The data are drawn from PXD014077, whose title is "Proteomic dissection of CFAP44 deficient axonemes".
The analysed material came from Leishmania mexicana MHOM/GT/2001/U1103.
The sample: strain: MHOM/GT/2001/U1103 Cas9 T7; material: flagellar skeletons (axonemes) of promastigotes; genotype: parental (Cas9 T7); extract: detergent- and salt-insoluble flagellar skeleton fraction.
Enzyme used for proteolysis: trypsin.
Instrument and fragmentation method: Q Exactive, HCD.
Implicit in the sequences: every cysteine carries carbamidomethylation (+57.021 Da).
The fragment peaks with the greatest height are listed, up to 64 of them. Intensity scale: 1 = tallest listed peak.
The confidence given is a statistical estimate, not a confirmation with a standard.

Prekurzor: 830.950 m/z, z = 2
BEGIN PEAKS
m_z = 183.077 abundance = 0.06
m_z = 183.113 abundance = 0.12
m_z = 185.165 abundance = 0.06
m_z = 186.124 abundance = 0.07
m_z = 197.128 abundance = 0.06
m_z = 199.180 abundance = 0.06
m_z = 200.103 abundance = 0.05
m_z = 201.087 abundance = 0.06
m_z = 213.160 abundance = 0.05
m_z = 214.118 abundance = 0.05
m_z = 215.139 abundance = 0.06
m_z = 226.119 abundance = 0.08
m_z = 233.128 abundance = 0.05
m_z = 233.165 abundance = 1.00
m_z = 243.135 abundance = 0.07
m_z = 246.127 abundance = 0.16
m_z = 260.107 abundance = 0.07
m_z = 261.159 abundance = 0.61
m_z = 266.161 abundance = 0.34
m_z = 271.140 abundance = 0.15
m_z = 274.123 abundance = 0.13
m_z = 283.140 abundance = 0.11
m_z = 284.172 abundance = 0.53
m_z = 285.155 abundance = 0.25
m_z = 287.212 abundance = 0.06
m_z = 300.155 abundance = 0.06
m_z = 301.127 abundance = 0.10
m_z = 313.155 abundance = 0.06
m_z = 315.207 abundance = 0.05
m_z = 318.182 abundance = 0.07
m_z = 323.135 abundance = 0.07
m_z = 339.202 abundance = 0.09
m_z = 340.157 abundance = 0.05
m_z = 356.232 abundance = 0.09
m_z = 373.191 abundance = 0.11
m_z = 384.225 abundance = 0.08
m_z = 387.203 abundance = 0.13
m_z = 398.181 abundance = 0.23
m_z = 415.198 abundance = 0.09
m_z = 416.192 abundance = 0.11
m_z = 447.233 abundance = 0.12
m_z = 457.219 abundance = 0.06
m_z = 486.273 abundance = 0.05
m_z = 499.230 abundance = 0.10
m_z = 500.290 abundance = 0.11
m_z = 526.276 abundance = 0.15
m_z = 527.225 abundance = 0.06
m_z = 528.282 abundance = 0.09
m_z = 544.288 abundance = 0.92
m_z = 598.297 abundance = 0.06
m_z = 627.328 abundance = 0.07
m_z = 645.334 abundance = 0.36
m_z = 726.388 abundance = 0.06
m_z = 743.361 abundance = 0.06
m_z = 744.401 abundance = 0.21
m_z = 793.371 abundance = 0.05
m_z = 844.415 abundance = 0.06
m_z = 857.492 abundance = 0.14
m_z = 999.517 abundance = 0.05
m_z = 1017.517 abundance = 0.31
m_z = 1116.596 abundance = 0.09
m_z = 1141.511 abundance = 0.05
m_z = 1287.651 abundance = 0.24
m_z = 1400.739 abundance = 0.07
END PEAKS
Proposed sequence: LFIGNVCIVTPYHK, firm
Modifications: only the fixed ones
Formula: C78H121N19O19S
Share of listed intensity explained: 76%
Cleavages seen: 10 of 13
Stretches of unproven order: L1-F2, G4-N5, H13-K14
Peak labels: 185.165 = internal IV-CO; 186.124 = internal NV-CO; 213.160 = internal IV; 214.118 = internal NV; 233.165 = a2; 246.127 = internal CI-CO; 260.107 = internal VC; 261.159 = b2; 266.161 = y2-H2O; 271.140 = internal GNV; 274.123 = internal CI; 284.172 = y2; 285.155 = internal IGN; 301.127 = internal YH; 318.182 = internal FIG; 356.232 = b3-H2O; 373.191 = internal VCI; 384.225 = internal IGNV; 398.181 = internal PYH; 447.233 = y3; 499.230 = internal TPYH; 526.276 = y4-H2O; 528.282 = b5-NH3; 544.288 = y4; 627.328 = y5-H2O; 645.334 = y5; 726.388 = y6-H2O; 744.401 = y6; 857.492 = y7; 1017.517 = y8; 1116.596 = y9; 1287.651 = y11; 1400.739 = y12